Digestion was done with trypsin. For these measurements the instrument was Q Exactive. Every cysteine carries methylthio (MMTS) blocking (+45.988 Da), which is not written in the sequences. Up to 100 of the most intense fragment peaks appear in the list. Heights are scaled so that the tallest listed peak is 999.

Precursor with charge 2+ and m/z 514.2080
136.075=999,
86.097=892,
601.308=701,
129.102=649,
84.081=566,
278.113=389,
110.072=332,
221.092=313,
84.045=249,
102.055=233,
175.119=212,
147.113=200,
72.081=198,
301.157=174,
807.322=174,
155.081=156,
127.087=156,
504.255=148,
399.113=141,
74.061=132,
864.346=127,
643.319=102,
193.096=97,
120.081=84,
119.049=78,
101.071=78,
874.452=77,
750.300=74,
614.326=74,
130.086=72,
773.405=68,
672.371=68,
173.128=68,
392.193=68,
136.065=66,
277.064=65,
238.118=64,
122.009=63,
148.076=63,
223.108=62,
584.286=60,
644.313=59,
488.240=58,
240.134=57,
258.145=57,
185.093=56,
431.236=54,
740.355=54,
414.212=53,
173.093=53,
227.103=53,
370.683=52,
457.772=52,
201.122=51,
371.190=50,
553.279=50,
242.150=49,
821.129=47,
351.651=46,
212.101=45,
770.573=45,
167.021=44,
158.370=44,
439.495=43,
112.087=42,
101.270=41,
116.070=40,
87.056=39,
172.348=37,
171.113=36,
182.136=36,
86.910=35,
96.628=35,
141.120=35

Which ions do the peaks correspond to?
m/z 175.12: y1 +R
m/z 504.26: y5
m/z 601.31: y6 +P
m/z 301.16: y6^2
m/z 750.30: y7 +C
m/z 807.32: y8 +G
m/z 864.35: y9 +G
m/z 221.09: b2 +YG
m/z 278.11: b3 +G
m/z 584.29: y6-NH3
m/z 193.10: a2
m/z 87.06: Imm-N
m/z 112.09: Imm-R-NH3
m/z 136.08: Imm-Y

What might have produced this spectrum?
YGGCPGSANR [confident]

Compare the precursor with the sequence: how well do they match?
Compared with the calculated m/z (514.2078), the error amounts to +0.3 ppm.